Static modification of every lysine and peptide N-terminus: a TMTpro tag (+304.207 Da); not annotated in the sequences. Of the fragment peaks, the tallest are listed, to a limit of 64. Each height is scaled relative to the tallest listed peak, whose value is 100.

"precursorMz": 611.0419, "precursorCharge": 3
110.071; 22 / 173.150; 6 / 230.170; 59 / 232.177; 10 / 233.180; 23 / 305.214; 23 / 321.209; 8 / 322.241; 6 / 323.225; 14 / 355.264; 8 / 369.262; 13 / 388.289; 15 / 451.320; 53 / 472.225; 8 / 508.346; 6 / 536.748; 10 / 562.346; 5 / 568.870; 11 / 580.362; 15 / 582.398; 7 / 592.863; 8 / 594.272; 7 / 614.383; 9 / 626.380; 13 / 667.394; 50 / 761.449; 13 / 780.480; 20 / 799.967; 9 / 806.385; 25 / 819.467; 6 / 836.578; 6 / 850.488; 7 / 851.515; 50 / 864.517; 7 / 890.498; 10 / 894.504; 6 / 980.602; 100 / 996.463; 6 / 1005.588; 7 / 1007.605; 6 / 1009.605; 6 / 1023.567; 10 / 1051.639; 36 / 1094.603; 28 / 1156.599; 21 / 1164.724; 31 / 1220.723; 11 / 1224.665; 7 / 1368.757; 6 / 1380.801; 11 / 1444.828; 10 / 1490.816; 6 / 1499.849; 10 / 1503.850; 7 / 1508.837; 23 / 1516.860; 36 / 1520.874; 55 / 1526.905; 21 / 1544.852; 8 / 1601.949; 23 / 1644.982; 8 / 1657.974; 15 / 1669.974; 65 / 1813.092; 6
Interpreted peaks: b4 980.602 | y1 451.320 | y3 667.394 | y5 851.515 | b5 1051.639 | b6 1164.724 | y8 1094.603 | tag ion 305.214 | y4 780.480 | y2 580.362 | b7(2+) 626.380 | b1(2+) 369.262 | b8 1380.801 | y7 1023.567 | y2-H2O 562.346
Best candidate: KAGDALSEK 99%
PTMs: only the fixed ones
Chemical formula: C62[13C]21H142N14[15N]6O24
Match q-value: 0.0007
Protein match: Nebulin (Neb, A0A571BF58)

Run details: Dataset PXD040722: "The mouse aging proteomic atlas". Sample origin: Mus musculus. Recorded for this sample: strain: C57BL/6J; genotype: wild type; mixed in run: ages 6, 15, 24 and 30 months. The peptides result from digestion with trypsin. The measurements were made on Orbitrap Fusion Lumos.